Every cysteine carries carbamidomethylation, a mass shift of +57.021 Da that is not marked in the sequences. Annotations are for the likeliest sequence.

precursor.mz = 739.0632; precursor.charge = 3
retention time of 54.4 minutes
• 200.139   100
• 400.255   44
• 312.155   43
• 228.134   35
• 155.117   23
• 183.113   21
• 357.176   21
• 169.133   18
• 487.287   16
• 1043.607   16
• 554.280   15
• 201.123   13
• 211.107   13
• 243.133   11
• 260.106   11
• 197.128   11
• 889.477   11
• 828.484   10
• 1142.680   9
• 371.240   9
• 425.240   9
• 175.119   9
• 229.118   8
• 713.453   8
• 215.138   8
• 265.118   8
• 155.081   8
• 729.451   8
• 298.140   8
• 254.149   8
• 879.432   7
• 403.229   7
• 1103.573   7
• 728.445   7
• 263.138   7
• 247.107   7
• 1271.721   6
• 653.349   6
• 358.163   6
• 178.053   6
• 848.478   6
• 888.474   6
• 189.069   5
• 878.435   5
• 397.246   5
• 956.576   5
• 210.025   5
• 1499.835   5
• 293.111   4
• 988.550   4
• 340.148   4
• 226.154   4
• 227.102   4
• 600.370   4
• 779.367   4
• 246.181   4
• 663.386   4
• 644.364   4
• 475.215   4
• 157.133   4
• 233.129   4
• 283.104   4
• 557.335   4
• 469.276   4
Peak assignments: y2+ (246.181); y4+ (400.255); y5+ (487.287); y6+ (600.370); y7+ (713.453); y8+ (828.484); y9+ (956.576); y10+ (1043.607); y11+ (1142.680); y12+ (1271.721); y14+ (1499.835); y16++ (848.478); b2+ (228.134); b3+ (357.176); y5-H2O+ (469.276); b2-NH3+ (211.107); b3-NH3+ (340.148); a2+ (200.139); int PG (155.081); int PV-CO (169.133); int LS-H2O (183.113); int PV (197.128); int LS (201.123); int IE-CO (215.138); int DL (229.118); int IE (243.133); int PGV (254.149); int EY-CO (265.118); int EY (293.111); int PVD (312.155); int DLE (358.163); int PVDL (425.240); int YPVD (475.215); int PVDLE (554.280); int PVDLEV (653.349)
Top candidate: NIEYPVDLEVSKDLLSPGVK
Certainty: secure, 99%
Modifications: none; Elemental formula: C100H163N23O33; Calculated mass: 2214.1784 Da; Bond coverage: 14 of 19; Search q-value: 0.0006; Observed mass: 2214.168 Da; Stretches of unproven order: N1-I2, P5-V6, D7-L8, P17-G18, V19-K20

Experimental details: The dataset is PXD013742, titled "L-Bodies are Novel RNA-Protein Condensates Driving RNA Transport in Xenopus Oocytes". Species sampled: Xenopus laevis. Conditions of this sample: material: oocyte lysate, cross-linked, size-exclusion void-volume fractions; time: stage II oocyte. Enzymatic digestion was performed using trypsin. MS used: Q Exactive.